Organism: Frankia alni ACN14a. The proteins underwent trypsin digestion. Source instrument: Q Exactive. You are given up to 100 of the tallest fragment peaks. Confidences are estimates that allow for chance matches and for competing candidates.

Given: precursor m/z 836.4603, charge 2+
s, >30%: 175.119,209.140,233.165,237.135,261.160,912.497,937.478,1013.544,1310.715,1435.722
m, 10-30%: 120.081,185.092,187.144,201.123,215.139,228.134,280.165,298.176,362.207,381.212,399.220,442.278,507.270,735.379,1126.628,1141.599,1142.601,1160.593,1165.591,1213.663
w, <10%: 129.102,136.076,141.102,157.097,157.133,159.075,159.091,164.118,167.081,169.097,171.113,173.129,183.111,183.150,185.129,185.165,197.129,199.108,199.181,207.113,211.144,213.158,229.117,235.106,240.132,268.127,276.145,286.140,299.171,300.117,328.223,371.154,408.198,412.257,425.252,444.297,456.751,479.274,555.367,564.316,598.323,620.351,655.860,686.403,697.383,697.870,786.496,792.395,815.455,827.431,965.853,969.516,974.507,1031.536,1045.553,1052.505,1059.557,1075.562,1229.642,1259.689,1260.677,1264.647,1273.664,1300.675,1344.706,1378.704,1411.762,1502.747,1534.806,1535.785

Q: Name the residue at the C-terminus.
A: It is arginine (R).

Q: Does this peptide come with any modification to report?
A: Negative.

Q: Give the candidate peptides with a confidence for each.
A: FLTPSITPEMLPGLR (0.99)

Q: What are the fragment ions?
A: {"120.081": "F immonium", "175.119": "y1", "233.165": "a2", "261.160": "b2", "268.127": "int(TPS-H2O)", "280.165": "int(PSI-H2O)", "286.140": "int(TPS)", "298.176": "int(PSI)", "362.207": "b3", "399.220": "y7-H2O++", "425.252": "y4-NH3", "442.278": "y4", "456.751": "y8++", "555.367": "y5", "598.323": "y11-H2O++", "655.860": "y12++", "686.403": "y6", "697.383": "y13-H2O++", "697.870": "y13-NH3++", "912.497": "y8", "1013.544": "y9", "1126.628": "y10", "1213.663": "y11", "1310.715": "y12", "1411.762": "y13"}
Likely interfering peptide: TLLAIETDDLELVAR/2 at m/z 836.46, with b2 215.139, b3 328.223, y9 1031.536, y11 1273.664, y12 1344.706